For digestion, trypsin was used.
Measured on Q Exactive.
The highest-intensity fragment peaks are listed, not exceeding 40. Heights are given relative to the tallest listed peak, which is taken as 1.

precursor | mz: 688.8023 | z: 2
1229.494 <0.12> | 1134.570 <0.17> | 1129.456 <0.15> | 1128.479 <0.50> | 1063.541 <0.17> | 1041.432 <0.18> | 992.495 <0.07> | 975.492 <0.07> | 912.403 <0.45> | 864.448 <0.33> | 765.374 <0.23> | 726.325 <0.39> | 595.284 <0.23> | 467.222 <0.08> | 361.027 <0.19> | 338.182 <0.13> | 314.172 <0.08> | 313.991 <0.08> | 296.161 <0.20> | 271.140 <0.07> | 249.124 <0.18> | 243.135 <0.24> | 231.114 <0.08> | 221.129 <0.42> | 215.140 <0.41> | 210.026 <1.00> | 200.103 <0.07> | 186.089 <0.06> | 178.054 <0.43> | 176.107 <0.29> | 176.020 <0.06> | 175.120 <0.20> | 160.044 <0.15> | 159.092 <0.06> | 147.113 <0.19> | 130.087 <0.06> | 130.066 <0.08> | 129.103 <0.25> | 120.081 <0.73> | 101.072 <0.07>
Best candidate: FTSEWMQEYR [secure]
Modified residues: none; Elemental formula: C62H85N15O19S; Precursor mass error: +2.4 ppm; Share of listed intensity explained: 39%; Bonds covered: 7 of 9; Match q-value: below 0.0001; Stretches of unproven order: F1-T2, S3-E4
Assigned peaks: 101.072 imm. Q, 120.081 imm. F, 159.092 imm. W, 175.120 y1, 221.129 a2, 231.114 b2-H2O, 249.124 b2, 338.182 y2, 467.222 y3, 595.284 y4, 726.325 y5, 912.403 y6, 1128.479 y8
Further peaks fit a co-eluting peptide: ELAAQVEENFVK, charge 2, m/z 688.86; its peaks: 147.113 y1, 243.135 b2, 314.172 b3, 765.374 y6, 864.448 y7, 1063.541 y9